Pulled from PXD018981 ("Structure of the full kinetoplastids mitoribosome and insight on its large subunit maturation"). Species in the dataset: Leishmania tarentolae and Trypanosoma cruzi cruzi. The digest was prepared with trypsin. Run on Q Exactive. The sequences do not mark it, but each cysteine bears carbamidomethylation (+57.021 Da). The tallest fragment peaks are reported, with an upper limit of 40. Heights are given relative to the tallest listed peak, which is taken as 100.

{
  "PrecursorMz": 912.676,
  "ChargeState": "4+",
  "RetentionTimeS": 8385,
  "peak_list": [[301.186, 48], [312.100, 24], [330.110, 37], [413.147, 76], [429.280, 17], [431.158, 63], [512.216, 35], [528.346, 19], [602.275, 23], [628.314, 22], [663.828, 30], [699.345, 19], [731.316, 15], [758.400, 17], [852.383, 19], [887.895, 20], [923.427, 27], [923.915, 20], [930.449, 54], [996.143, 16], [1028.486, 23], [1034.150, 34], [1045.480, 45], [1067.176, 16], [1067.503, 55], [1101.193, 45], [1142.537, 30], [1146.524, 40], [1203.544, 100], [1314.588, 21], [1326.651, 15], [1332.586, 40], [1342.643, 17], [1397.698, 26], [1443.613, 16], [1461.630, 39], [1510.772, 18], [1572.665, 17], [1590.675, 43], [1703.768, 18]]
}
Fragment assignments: 1203.544 [y12] | 431.158 [b4-H2O] | 1067.503 [y30+++ M+1] | 930.449 [y9] | 301.186 [y3] | 1045.480 [y10] | 1590.675 [y15] | 1332.586 [y13] | 1146.524 [y11] | 1461.630 [y14] | 330.110 [b3-H2O] | 1034.150 [y29+++] | 923.427 [y18++] | 602.275 [y12++] | 1314.588 [y13-H2O] | 887.895 [y17++] | 852.383 [y16++] | 528.346 [y5] | 1703.768 [y16] | 758.400 [y7] | 1342.643 [b12-H2O] | 1572.665 [y15-H2O] | 429.280 [y4] | 1443.613 [y14-H2O] | 1067.176 [y30+++] | 731.316 [y14++]
ID: ESMTVDDEIARLEAELAALEEEGTDGDDDVKGPK 0.90
Mods: none
Formula: C150H243N39O64S
Explained intensity: 68%
Bonds covered: 16 of 33
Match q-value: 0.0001
Species: Trypanosoma cruzi
Neutral mass: 3646.675 Da